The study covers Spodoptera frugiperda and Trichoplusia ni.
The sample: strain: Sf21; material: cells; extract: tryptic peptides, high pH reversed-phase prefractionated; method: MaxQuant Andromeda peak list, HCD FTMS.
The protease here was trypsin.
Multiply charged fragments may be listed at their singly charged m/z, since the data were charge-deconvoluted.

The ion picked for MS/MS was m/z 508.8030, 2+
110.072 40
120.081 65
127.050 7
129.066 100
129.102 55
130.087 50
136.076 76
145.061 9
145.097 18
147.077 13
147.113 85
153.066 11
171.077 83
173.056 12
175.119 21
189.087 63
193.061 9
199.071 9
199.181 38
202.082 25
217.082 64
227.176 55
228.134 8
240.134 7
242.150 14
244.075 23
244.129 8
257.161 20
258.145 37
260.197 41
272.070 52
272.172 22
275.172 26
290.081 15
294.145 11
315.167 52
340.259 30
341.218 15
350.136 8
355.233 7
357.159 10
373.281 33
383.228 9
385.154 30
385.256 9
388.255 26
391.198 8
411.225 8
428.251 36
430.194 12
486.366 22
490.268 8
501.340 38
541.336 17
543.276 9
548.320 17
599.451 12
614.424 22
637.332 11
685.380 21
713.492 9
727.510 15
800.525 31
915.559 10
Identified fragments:
y1: 147.113
y2: 260.197
y3: 373.281
y4: 486.366
y5: 599.451
y6: 713.492
y7: 800.525
y8: 915.559
b2: 217.082
y1-H2O: 129.102
y1-NH3: 130.087
b2-H2O: 199.071
a2: 189.087
internal SNL: 315.167
internal LLL: 340.259
internal NLL: 341.218
internal SNLL: 428.251
internal DSNL: 430.194
Rank 1: TDSNLLLIK (good); or QC(cam)LILLQK picked at isotope +1 (speculative)
The evidence is split between these peptides.
Elemental formula: C45H81N11O15; Monoisotopic mass: 1015.5914 Da; Share of listed intensity explained: 36%; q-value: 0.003; Observed mass: 1015.591 Da; Cleavage: one end was not made by the enzyme; Stretches of unproven order: none